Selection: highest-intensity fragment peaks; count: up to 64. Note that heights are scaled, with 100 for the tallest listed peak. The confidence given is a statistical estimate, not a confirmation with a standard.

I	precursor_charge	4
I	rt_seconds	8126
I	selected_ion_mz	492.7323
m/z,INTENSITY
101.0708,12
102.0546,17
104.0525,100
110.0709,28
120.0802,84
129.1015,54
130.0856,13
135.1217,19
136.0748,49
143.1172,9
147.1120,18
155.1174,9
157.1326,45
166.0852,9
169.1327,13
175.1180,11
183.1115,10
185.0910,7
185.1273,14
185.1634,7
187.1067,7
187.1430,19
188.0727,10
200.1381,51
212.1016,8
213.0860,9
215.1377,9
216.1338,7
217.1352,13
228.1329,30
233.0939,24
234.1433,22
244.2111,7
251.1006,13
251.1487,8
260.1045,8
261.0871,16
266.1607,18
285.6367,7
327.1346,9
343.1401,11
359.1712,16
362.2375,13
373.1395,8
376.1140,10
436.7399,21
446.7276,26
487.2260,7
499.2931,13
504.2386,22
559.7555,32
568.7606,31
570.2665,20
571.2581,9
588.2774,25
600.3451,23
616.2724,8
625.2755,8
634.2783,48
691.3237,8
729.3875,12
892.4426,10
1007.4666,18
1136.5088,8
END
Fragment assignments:
147.11: y1
234.14: y2
362.24: y3
499.29: y4
600.35: y5
729.39: y6
892.44: y7
446.73: y7(2+)
1007.47: y8
504.24: y8(2+)
1136.51: y9
568.76: y9(2+)
634.28: y10(2+)
228.13: b2
359.17: b3
487.23: b4
588.28: b5
129.10: y1-H2O
130.09: y1-NH3
216.13: y2-H2O
559.76: y9-H2O(2+)
625.28: y10-H2O(2+)
570.27: b5-H2O
571.26: b5-NH3
200.14: a2
187.14: int(TL-CO)
215.14: int(TL)
233.09: int(ME-CO)
260.10: int(MQ)
261.09: int(ME)
266.16: int(HK)
376.11: int(MED)
101.07: Q immonium
102.05: E immonium
104.05: M immonium
110.07: H immonium
136.07: Y immonium
Best match: NLMQTLMEDYETHKSK
Confidence: very strong
PTMs: none | Chemical formula: C83H134N22O29S2 | Precursor error: -6.5 ppm | Explained intensity: 69% | Cleavages seen: 14 of 15 | From protein: PALM2-AKAP2 fusion protein (PALM2AKAP2, Q9Y2D5) | Position in protein: 1034-1049 | Observed mass: 1966.900 Da | Order not fixed by the main ion series: N1-L2

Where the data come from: Species sampled: Homo sapiens. The proteins were cleaved with trypsin. MS/MS fragmentation: HCD.